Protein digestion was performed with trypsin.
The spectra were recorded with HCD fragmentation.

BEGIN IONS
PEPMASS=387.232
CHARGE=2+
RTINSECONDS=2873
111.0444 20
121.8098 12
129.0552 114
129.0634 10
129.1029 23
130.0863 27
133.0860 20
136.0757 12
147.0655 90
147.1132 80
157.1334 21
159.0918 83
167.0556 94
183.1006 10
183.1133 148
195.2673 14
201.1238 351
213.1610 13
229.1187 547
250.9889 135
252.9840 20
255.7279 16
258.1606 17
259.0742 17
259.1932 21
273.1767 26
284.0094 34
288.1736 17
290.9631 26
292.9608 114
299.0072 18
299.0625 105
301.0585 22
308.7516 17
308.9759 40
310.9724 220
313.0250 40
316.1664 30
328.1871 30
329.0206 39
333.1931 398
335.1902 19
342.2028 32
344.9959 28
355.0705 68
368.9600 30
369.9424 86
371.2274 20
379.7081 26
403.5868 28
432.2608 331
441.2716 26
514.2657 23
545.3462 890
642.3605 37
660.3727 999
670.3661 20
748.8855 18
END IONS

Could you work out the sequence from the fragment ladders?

The precursor, m/z 387.232 with charge state 2+, has neutral mass 772.449 Da.

The y ladder begins at 19.018 (water plus a proton) and is read from the C-terminus:
y1 147.1132: +128.0954 = K
y2 333.1931: +186.0799 = W
y3 432.2608: +99.0677 = V
y4 545.3462: +113.0854 = L/I
y5 660.3727: +115.0265 = D
Going from the last y ion to the whole peptide (MH+): 113.08 = L/I

For the b series, read from the N-terminus and start from a proton (1.007):
b2 229.1187: +228.1114 = possibly D + L/I, or E + V, or M + P
b3 342.2028: +113.0841 = L/I
b4 441.2716: +99.0688 = V
Gap from the last b ion to MH+ - H2O: 314.17 = possibly K + W

Answer: the peptide is LDIVWK, with calculated mass 772.448 Da. Caveat: nothing in these steps tells L from I.

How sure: 98%
Peaks accounted for:
mz,ion
129.10,y1-H2O
130.09,y1-NH3
147.11,y1
159.09,Imm-W
201.12,a2
213.16,internal IV
229.12,b2
273.18,y4++
316.17,y2-NH3
328.19,internal DIV
333.19,y2
342.20,b3
432.26,y3
441.27,b4
514.27,internal DIVW
545.35,y4
642.36,y5-H2O
660.37,y5